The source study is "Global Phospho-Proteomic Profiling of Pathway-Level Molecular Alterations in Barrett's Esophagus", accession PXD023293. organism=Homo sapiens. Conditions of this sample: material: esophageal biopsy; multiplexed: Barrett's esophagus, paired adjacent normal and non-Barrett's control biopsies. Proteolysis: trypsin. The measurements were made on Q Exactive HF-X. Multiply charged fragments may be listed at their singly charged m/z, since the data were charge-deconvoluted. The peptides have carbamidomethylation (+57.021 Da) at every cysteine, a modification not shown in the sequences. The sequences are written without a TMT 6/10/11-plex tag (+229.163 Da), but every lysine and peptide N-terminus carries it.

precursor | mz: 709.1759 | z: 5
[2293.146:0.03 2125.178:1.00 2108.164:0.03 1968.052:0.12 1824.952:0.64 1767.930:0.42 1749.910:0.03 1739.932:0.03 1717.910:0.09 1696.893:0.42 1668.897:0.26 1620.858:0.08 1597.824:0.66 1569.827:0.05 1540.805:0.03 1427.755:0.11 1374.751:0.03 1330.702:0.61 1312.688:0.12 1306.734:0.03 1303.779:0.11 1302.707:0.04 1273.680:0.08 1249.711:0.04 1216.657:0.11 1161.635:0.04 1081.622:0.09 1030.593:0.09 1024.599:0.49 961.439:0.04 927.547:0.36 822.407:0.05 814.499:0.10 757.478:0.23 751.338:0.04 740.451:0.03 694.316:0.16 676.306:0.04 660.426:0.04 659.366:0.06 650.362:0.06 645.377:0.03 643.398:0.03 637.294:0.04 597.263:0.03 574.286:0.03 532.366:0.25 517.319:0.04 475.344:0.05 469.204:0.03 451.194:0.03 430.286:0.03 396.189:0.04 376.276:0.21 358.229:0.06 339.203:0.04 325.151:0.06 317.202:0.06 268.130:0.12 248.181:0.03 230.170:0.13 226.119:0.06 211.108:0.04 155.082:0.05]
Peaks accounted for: y1 +K = 376.276, y2 +V = 475.344, y3 +G = 532.366, y4 +Q = 660.426, y5 +P = 757.478, y6 +G = 814.499, y7 +P[+15.9949] = 927.547, y8 +P = 1024.599, y9 +G = 1081.622, y11 +PA = 1249.711, y12 +G = 1306.734, y16 = 1620.858, y17 +P = 1717.910, b2 +GA = 358.229, b11 = 1427.755, b12 +P[+15.9949] = 1540.805, b13 +G = 1597.824, b14 +V = 1696.893, b15 +A = 1767.930, b16 +G = 1824.952, b22 = 2293.146, y4-NH3 = 643.398, y5-NH3 = 740.451, b15-H2O = 1749.910, a13 = 1569.827, a14 = 1668.897, a15 = 1739.932, int(GP) = 155.082, int(PP[+15.9949]) = 211.108, int(PQ) = 226.119, int(GPP[+15.9949]) = 268.130, int(GPP[+15.9949]G) = 325.151, int(P[+15.9949]GPQ) = 396.189, int(PP[+15.9949]GGSG) = 469.204, tag ion = 230.170
Peptide call: GAP[+15.9949]GEKGEGGP[+15.9949]P[+15.9949]GVAGPP[+15.9949]GGSGPAGPP[+15.9949]GPQGVK (confidence 0.65)